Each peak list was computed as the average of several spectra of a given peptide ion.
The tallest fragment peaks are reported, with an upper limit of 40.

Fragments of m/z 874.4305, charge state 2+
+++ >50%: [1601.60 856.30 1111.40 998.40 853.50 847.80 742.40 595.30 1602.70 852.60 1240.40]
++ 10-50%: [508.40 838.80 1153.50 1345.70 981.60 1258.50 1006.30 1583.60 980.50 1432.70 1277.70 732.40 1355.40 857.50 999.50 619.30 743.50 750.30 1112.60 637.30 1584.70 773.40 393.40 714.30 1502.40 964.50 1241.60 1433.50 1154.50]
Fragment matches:
| m/z | ion |
|---|---|
| 393.40 | y3+ |
| 508.40 | y4+ |
| 595.30 | y5+ |
| 742.40 | y6+ |
| 998.40 | y8+ |
| 1111.40 | y9+ |
| 1258.50 | y10+ |
| 1345.70 | y11+ |
| 1432.70 | y12+ |
| 773.40 | y13++ |
| 637.30 | b6+ |
| 750.30 | b7+ |
| 1006.30 | b9+ |
| 1153.50 | b10+ |
| 1240.40 | b11+ |
| 1355.40 | b12+ |
| 1502.40 | b13+ |
| 1601.60 | b14+ |
| 619.30 | b6-H2O+ |
| 732.40 | b7-H2O+ |
| 1583.60 | b14-H2O+ |
| 743.50 | y6+ isotope |
| 999.50 | y8+ isotope |
| 1112.60 | y9+ isotope |
| 1154.50 | b10+ isotope |
| 1241.60 | b11+ isotope |
| 1433.50 | y12+ isotope |
| 1602.70 | b14+ isotope |
Hits:
- SDISSFLQQFSDFVK 0.99
Modifications: none; Formula: C80H118N18O26; Monoisotopic mass: 1746.8465 Da; Cleavages seen: 12 of 14; From protein: Vacuolar protein sorting-associated protein 53 (vps53, P87129); Protein positions: 686-700

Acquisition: Derived from Schizosaccharomyces pombe. The peptide ions were fragmented by CID. Fragment masses are of low resolution, good to about 0.5 m/z.